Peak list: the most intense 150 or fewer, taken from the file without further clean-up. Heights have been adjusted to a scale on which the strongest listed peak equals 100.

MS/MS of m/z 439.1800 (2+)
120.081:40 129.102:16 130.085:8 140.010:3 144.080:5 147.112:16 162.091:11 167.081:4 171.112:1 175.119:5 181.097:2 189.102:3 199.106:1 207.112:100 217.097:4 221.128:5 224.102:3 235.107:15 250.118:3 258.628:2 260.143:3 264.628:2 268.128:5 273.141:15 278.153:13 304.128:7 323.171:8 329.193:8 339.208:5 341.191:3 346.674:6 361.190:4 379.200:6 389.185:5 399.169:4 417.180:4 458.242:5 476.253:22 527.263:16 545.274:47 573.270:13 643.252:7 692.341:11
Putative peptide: SFS[Phospho]PTMK
Estimated probability: 99%
Molecular formula: C35H57N8O14PS
Calculated mass: 876.3453 Da
Mass error: +0.2 ppm
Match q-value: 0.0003
Protein: Protein strawberry notch homolog 1 (SBNO1, A3KN83)
Position in protein: 212-218
Organism: Homo sapiens
Measured neutral mass: 876.345 Da
Order not fixed by the main ion series: S1-F2
Interpreted peaks: 147.11 is y1, 278.15 is y2, 379.20 is y3, 476.25 is y4, 643.25 is y5, 235.11 is b2, 129.10 is y1-H2O, 130.09 is y1-NH3, 260.14 is y2-H2O, 361.19 is y3-H2O, 458.24 is y4-H2O, 545.27 is y5-H3PO4, 273.14 is y5-H3PO4++, 692.34 is y6-H3PO4, 346.67 is y6-H3PO4++, 217.10 is b2-H2O, 304.13 is b3-H3PO4, 207.11 is a2, 171.11 is int. PT-CO, 181.10 is int. PT-H2O, 199.11 is int. PT, 120.08 is F immonium

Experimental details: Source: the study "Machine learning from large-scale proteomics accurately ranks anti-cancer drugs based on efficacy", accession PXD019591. This one is from Homo sapiens. Experimental condition: material: cancer cell line. Cleaved with trypsin. The mass spectrometer was Q Exactive Plus.